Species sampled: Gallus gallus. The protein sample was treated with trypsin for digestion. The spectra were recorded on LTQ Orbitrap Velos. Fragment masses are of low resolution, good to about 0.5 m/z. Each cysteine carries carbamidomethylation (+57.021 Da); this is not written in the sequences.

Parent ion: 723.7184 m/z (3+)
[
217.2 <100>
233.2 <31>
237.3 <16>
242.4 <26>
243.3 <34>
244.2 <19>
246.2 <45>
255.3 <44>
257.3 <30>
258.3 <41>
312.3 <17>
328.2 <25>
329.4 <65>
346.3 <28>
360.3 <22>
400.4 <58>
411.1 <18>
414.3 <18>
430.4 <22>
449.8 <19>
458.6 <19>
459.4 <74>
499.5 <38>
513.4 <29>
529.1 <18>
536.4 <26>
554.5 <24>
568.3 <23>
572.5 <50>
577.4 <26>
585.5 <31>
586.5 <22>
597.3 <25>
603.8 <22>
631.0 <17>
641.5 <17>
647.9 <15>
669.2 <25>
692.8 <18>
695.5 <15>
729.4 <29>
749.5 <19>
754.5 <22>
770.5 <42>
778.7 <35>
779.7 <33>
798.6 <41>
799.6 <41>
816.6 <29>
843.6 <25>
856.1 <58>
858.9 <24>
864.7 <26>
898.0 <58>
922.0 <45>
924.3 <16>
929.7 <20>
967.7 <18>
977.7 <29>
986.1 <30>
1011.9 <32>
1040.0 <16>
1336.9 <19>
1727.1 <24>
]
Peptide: SEELLQDLETLKEQLAPGR [99%]
Chemical formula: C93H157N25O34; Precursor mass error: +0.4 ppm; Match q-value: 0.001; From protein: Centromere-associated protein E (CENPE, A0A8V0Z615); Residues: 1872-1890; Protein's organism: Gallus gallus; Neutral mass: 2168.133 Da; Order not fixed by the main ion series: S1-E2, Q6-T10, P17-R19
Peak labels: 217.2 [b2], 257.3 [y5^2+], 312.3 [y3-NH3], 328.2 [b3-H2O], 329.4 [y3], 346.3 [b3], 400.4 [y4], 449.8 [y8^2+], 459.4 [b4], 513.4 [y5], 554.5 [b5-H2O], 572.5 [b5], 641.5 [y6], 669.2 [y12-H2O^2+], 770.5 [y7], 856.1 [y15^2+], 1011.9 [y9], 1336.9 [y12-H2O]